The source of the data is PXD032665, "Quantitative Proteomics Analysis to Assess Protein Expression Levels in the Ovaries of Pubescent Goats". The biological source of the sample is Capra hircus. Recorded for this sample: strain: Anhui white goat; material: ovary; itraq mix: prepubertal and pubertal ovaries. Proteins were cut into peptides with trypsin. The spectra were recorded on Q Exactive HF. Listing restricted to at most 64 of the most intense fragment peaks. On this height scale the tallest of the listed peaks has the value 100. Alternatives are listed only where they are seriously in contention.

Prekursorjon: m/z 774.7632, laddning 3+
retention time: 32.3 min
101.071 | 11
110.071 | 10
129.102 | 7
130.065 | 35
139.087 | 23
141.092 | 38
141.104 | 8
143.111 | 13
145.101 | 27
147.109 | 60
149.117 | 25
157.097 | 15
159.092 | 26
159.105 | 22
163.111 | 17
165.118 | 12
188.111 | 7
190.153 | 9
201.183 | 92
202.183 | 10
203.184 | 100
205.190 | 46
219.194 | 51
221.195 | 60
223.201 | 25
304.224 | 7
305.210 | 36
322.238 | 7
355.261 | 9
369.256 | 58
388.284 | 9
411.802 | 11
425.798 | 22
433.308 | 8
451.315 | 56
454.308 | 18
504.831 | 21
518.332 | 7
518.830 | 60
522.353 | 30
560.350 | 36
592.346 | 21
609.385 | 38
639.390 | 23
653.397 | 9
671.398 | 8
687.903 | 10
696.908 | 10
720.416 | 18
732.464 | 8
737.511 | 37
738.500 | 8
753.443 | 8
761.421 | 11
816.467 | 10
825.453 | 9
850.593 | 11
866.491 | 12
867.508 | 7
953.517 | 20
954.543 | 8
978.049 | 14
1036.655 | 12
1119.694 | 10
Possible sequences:
1. (itraq8)-K(itraq8)LGEM(ox)WSEQSAK(itraq8) [almost certain]
Modifications: an iTRAQ 8-plex tag on the N-terminus, an iTRAQ 8-plex tag on K1, oxidation on M5 and an iTRAQ 8-plex tag on K12
Formula: C81[13C]21H168N25[15N]3O30S
Calculated monoisotopic mass: 2321.2817 Da
Matched intensity: 34%
Bond coverage: 10 of 11
Measured neutral mass: 2321.268 Da
Stretches of unproven order: E8-Q9
Annotated peaks:
451.315 y1 +K(itraq8)
522.353 y2 +A
609.385 y3 +S
866.491 y5 +EQ
953.517 y6 +S
737.511 b1 +(itraq8)-K(itraq8)
369.256 b1 2+
850.593 b2 +L
425.798 b2 2+
454.308 b3 2+ +G
1036.655 b4 +E
518.830 b4 2+
592.346 b5 2+ +M(ox)
433.308 y1-H2O
720.416 y4-NH3
1119.694 b5-CH4SO
101.071 imm(Q)
159.092 imm(W)
305.210 whole tag